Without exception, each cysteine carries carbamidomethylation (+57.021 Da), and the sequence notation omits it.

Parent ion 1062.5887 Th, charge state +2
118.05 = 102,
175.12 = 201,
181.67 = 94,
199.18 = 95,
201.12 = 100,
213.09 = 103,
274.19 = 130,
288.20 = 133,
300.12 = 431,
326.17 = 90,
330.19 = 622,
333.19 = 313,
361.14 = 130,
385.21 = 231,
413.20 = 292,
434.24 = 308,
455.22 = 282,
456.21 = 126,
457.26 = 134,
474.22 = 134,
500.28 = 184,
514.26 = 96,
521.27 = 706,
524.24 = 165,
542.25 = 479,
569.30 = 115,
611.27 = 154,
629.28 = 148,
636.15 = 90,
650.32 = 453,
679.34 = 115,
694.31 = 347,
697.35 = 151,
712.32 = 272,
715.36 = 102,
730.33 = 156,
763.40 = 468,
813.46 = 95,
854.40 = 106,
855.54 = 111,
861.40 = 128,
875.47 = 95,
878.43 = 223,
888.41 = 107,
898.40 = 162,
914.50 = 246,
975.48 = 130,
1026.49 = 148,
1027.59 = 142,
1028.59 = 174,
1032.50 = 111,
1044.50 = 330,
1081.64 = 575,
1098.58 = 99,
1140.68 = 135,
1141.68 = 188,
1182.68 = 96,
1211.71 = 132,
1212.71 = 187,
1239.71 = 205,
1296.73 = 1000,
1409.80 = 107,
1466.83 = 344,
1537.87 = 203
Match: SGTDLLAGIGGTPEGIIAAAAIR
Confidence: 99%
Chemical formula: C92H158N26O31
Precursor error: +2.0 ppm
Cleavages seen: 12 of 22
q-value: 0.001
Organism: Mycobacterium tuberculosis
Precursor neutral mass: 2123.163 Da
Cleavage: one end was not made by the enzyme
Order taken from the database: S1-D4, P13-E14, G15-A21
Fragment matches:
y1 175.12
y2 288.20
b4 361.14
b5-H2O 456.21
b5 474.22
b6-H2O 569.30
b8-H2O 697.35
b8 715.36
y9 855.54
y11 1081.64
y12 1182.68
y13 1239.71
y14 1296.73
y15 1409.80
y16 1466.83
y17 1537.87

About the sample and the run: The analysed material came from Mycobacterium tuberculosis H37Rv. Cleavage enzyme: trypsin. Measured on Orbitrap Eclipse.